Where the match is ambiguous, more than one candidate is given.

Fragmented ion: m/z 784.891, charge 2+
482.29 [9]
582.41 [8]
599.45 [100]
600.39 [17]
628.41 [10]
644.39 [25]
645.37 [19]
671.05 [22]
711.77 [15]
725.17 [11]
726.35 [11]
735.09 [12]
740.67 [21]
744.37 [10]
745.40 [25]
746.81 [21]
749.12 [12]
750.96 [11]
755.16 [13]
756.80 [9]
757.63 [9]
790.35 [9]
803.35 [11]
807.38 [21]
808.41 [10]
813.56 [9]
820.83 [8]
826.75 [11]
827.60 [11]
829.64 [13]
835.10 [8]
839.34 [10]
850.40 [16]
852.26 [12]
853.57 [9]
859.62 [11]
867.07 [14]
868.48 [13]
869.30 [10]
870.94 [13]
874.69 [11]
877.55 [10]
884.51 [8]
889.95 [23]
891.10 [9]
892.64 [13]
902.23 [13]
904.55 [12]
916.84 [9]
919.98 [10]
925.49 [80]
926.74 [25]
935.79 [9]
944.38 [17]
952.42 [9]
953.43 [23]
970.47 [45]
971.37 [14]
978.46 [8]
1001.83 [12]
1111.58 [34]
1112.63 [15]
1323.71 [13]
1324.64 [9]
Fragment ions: 599.45 = y6 | 925.49 = y8 +YY | 1111.58 = y9 +W | 671.05 = y11++ +TQ | 644.39 = b5 | 807.38 = b6 +Y | 970.47 = b7 +Y | 745.40 = y7-NH3 | 790.35 = b6-NH3 | 952.42 = b7-H2O | 953.43 = b7-NH3 | 1323.71 = b11 or y11-NH3 | 600.39 = y6 isotope | 808.41 = b6 isotope | 971.37 = b7 isotope | 1112.63 = y9 isotope
Peptide matches:
1) DITQWYYPANAKV, probability 99%
Elemental formula: C74H105N17O21; Calculated mass: 1567.7671 Da; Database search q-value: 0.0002; Protein: 3-hydroxy-3-methylglutaryl-coenzyme A reductase (hmg1, Q10283); Residues: 94-106; Protein's organism: Schizosaccharomyces pombe; Neutral mass: 1567.767 Da; Stretches of unproven order: D1-I2, T3-Q4, P8-V13

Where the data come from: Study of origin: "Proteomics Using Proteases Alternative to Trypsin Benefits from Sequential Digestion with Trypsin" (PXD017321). The biological material was derived from Schizosaccharomyces pombe OY26. Mass spectrometer LTQ Orbitrap Elite, fragmentation CID. MS2 resolution: low (0.5 m/z tolerance).